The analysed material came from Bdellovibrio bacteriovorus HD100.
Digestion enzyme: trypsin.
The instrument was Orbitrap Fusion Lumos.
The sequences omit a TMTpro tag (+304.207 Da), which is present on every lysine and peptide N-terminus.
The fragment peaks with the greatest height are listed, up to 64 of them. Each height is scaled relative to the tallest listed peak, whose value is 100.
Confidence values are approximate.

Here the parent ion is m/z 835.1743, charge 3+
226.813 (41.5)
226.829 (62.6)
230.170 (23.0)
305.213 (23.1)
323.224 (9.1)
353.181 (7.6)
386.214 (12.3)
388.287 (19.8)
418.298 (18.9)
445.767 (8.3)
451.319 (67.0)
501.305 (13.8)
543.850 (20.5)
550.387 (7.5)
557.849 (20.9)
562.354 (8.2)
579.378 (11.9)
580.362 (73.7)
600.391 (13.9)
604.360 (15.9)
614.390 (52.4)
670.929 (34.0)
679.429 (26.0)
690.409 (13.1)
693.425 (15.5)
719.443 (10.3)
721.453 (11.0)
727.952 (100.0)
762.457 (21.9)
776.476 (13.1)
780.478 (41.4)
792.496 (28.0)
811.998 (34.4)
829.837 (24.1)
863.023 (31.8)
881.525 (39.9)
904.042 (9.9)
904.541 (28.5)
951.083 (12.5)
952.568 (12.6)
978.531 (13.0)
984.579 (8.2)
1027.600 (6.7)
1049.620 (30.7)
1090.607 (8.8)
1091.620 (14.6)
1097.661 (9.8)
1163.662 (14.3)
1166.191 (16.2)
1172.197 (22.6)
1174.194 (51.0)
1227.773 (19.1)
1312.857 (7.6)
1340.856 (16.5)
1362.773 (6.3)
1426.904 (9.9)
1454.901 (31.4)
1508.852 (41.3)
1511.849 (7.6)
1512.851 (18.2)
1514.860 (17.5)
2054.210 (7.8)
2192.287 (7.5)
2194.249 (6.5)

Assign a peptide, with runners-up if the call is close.
* IADRLQIIINPATTVEK (99%)

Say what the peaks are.
whole tag = 305.213, b1 = 418.298, y1 = 451.319, b6 2+ = 501.305, b7 2+ = 557.849, y2-H2O = 562.354, y2 = 580.362, b3 = 604.360, b8 2+ = 614.390, b9 2+ = 670.929, y3 = 679.429, b10-NH3 2+ = 719.443, b10 2+ = 727.952, b11 2+ = 776.476, y4 = 780.478, b12 2+ = 811.998, y5 = 881.525, b14-H2O 2+ = 904.042, y6 = 952.568, b6-NH3 = 984.579, y7 = 1049.620, b7-NH3 = 1097.661, y8 = 1163.662, b8 = 1227.773, a9 = 1312.857, b9 = 1340.856, a10 = 1426.904, b10 = 1454.901

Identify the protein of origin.
Uncharacterized protein (Bd3355, Q6MI24), residues 542 to 558.

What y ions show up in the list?
y1, y2, y3, y4, y5, y6, y7 and y8.